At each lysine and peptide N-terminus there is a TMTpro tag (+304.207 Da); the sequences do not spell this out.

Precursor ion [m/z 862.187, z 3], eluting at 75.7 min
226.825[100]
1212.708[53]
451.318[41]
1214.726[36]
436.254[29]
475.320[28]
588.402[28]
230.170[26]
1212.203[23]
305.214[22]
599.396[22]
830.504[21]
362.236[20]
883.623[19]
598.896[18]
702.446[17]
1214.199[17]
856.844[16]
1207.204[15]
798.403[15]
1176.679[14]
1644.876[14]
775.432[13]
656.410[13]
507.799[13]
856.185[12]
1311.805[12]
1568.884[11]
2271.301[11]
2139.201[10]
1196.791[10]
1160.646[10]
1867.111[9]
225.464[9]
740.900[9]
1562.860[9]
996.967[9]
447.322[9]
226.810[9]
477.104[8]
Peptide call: GILNQTTQLDEALKK, 0.99
Chemical formula: C96[13C]21H201N23[15N]6O34
Calculated monoisotopic mass: 2583.5417 Da
Matched intensity: 38%
Source protein: D-ribose periplasmic binding protein (rbsB, Q6MLD7)
Position in protein: 87-101
Protein's organism: Bdellovibrio bacteriovorus
Order not shown by the fragments: T6-L9, E11-L13
Fragment annotation:
- 305.214: tag ion
- 362.236: b_1
- 447.322: a_2
- 451.318: y_1
- 475.320: b_2
- 588.402: b_3
- 598.896: y_5++
- 599.396: y_5++ isotope
- 656.410: y_6++
- 702.446: b_4
- 830.504: b_5
- 856.185: precursor-H2O+++
- 883.623: y_2
- 1196.791: y_5
- 1311.805: y_6

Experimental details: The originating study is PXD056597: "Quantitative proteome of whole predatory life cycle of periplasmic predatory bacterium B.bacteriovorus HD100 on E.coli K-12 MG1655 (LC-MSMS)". Material from Bdellovibrio bacteriovorus HD100 was analysed. Conditions of this sample: strain: HD100 and K-12 MG1655; material: cell pellet; genotype: wild type; medium: Ca/HEPES buffer. Protein cleavage by trypsin. The instrument was Orbitrap Fusion Lumos.